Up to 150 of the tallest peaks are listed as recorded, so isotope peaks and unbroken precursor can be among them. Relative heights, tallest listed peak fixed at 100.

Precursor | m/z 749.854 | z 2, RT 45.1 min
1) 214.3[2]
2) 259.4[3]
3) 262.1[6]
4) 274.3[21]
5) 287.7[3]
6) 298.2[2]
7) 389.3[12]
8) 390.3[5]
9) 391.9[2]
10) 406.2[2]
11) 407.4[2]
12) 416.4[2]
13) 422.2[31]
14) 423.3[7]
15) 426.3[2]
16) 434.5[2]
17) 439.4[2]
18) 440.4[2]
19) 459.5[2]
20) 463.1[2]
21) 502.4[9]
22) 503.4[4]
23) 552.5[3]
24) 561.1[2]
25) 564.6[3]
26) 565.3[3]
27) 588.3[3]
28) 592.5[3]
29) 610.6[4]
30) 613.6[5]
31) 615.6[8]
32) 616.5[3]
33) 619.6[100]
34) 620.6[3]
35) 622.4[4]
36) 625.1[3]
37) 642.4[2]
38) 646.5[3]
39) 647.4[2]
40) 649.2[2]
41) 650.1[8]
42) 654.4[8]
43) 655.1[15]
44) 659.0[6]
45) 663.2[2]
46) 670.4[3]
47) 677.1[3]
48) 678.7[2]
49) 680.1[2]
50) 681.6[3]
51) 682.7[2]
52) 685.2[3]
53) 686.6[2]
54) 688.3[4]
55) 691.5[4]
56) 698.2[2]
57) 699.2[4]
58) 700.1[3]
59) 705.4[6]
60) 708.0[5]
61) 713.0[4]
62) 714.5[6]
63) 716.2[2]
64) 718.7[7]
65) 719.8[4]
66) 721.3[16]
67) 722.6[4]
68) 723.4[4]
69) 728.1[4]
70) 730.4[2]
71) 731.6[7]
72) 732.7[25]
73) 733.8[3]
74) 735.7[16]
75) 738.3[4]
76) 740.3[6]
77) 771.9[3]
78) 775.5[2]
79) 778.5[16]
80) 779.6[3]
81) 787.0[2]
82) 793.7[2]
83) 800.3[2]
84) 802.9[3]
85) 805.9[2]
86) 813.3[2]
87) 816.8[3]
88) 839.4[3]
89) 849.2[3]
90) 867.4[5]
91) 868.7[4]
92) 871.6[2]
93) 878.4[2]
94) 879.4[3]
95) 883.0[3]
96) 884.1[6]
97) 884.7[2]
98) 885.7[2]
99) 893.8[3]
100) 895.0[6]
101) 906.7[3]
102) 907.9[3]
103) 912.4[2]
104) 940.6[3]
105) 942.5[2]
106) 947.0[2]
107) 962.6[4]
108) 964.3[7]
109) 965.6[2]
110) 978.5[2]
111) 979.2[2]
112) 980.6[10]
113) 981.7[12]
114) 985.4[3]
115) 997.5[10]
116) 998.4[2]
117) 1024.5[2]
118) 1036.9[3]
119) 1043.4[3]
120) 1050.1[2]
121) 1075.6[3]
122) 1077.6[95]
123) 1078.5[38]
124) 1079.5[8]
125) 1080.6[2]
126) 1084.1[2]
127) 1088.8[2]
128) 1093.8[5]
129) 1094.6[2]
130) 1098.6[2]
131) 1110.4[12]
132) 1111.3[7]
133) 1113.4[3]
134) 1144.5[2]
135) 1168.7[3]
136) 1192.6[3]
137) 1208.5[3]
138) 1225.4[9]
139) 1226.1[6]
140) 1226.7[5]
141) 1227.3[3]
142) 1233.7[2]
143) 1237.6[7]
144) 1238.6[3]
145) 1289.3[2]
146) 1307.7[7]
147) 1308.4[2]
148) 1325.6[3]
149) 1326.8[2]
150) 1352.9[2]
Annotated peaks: y2 +VR = 274.3, y3 +D = 389.3, y4 +I = 502.4, y5 +L = 615.6, y6 +Y = 778.5, y8 +SD = 980.6, y9 +P = 1077.6, y10 +C[+57.0215] = 1237.6, y10^2 = 619.6, b2 +FN = 262.1, b3 +C[+57.0215] = 422.2, b6 +PSD = 721.3, b8 +YL = 997.5, b9 +I = 1110.4, b10 +D = 1225.4, y8-18 = 962.6, b5-18 = 588.3, b7-17 = 867.4, b10-17 = 1208.5, b11-17 = 1307.7, b3 M+1 = 423.3, y5 M+1 = 616.5, y6 M+1 = 779.6, b8 M+1 = 998.4, y9 M+1 = 1078.5, b9 M+1 = 1111.3, y10 M+1 = 1238.6
ID: FNC[+57.0215]PSDYLIDVR - near certain, 99%
Mods: carbamidomethylation on C3 | Chemical formula: C66H99N17O21S | Calculated mass: 1497.6922 Da | Intensity explained: 51% | Bond coverage: 8 of 11 | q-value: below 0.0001 | Measured neutral mass: 1497.693 Da | Residues whose order the peaks leave open: F1-N2, S5-D6, V11-R12

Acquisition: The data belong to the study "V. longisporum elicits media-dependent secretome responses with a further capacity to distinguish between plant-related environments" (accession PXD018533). The sample was obtained from Verticillium longisporum. Experimental condition: strain: Vl43; material: culture supernatant (exoproteome); medium: simulated xylem medium; time: 4 days in test medium after 4 days pre-culture. Cleaved with trypsin. Setup: LTQ Orbitrap Velos, CID. Fragment m/z values are accurate only to about 0.5.